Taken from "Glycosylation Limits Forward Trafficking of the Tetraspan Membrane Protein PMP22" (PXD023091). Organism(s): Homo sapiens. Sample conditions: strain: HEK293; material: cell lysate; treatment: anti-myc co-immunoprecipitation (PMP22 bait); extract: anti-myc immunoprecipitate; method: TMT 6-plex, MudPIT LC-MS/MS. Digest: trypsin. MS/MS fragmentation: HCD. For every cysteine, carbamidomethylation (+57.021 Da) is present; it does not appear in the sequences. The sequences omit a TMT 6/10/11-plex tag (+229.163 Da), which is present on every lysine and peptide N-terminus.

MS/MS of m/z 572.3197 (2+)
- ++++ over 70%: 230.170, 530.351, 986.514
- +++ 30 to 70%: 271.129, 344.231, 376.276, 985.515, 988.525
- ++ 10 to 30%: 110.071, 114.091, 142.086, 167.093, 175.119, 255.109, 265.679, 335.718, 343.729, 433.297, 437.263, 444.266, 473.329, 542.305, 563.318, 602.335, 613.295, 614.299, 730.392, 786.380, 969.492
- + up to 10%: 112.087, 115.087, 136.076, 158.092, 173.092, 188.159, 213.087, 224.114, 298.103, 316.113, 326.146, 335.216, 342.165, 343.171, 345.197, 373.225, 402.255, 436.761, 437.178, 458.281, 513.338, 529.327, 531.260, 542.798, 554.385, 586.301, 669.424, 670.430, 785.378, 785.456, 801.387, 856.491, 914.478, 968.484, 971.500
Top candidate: LSGDQPAAR
Chance of being right: 90%
Monoisotopic mass: 1142.6247 Da
Bond coverage: 4 of 8
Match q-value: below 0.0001
Neutral mass: 1142.625 Da
Peak identities:
R-NH3 immonium	112.087
y1-NH3	158.092
y1	175.119
whole tag	230.170
y5	542.305
parent-H2O^2+	563.318
b4	602.335
b5	730.392
y8	801.387